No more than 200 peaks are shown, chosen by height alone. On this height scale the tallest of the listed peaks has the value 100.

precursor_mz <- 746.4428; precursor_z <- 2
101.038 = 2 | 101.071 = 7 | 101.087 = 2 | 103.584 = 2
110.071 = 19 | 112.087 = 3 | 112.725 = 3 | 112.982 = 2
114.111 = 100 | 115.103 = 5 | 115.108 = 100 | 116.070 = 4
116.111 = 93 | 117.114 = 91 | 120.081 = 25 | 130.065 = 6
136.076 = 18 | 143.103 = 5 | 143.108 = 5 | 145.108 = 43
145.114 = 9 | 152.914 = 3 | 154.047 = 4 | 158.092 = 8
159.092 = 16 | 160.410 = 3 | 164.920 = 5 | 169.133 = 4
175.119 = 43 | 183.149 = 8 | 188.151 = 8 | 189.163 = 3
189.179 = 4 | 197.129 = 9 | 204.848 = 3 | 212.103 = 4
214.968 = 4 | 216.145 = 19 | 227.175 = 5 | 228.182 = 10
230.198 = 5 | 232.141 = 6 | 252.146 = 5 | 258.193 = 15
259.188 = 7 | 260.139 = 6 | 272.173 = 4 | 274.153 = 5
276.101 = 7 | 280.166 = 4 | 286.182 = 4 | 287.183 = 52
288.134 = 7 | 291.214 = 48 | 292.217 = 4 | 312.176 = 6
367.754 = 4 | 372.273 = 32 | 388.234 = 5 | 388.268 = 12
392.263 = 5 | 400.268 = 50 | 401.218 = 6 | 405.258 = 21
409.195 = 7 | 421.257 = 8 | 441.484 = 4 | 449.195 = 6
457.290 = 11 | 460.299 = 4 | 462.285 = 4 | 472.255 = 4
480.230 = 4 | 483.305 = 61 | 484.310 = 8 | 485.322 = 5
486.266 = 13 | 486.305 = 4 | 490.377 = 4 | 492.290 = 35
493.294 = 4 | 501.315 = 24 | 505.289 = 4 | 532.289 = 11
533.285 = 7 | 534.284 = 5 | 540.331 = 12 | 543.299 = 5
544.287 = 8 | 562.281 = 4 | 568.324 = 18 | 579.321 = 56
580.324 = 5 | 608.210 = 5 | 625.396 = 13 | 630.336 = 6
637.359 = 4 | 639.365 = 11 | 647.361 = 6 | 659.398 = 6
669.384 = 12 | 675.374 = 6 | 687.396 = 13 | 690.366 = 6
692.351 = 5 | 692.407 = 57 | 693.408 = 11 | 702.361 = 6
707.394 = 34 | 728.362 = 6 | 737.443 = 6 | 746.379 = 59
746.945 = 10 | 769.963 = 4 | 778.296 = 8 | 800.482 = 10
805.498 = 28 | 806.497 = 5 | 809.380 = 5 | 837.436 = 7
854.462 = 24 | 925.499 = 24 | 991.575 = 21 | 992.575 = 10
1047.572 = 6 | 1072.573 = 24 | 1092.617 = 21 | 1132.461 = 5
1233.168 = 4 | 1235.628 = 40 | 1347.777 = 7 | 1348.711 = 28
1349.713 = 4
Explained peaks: y1 +K(itraq4) = 291.21, y2 +N = 405.26, y3 +S = 492.29, y4 +S = 579.32, y5 +L = 692.41, y6 +I = 805.50, y7 +W = 991.58, y8 +T = 1092.62, b1 +(itraq4)-A = 216.15, b2 +A = 287.18, b3 +L = 400.27, b4 +T = 501.32, b5 +W = 687.40, b6 +I = 800.48, y2-NH3 = 388.23, y5-NH3 = 675.37, b4-H2O = 483.31, b5-H2O = 669.38, a1 = 188.15, a2 = 259.19, a3 = 372.27, a5 = 659.40, precursor-H2O++ = 737.44, internal-IL = 227.18, internal-TW-CO = 260.14, internal-TW = 288.13, internal-LTW = 401.22, internal-ALTW = 472.26, immonium W = 159.09, cleaved tag = 145.11, tag reporter = 114.11, tag reporter = 115.10, tag reporter = 115.11, tag reporter = 116.11, tag reporter = 117.11, y1 iso1 = 292.22, b4-H2O iso1 = 484.31, y3 iso1 = 493.29, y4 iso1 = 580.32, y5 iso1 = 693.41, y6 iso1 = 806.50, y7 iso1 = 992.58
Call: (itraq4)-AALTWILSSNK(itraq4) 0.99
Elemental formula: C63[13C]6H114N16[15N]2O18 | Calculated monoisotopic mass: 1490.8700 Da | Mass error: +0.7 ppm | Share of listed intensity explained: 58% | Cleavages seen: 10 of 10 | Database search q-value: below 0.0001 | From protein: LEM domain-containing protein 2 (Lemd2, Q6DVA0) | Taxon: Mus musculus | Neutral mass: 1490.871 Da | Residues the ladder does not order: none

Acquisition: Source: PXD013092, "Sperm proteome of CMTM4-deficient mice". Sample organism: Mus musculus. The sample: material: sperm; itraq mix: Cmtm4 knockout and wild type. Digestion of the proteins employed trypsin. The data come from Q Exactive.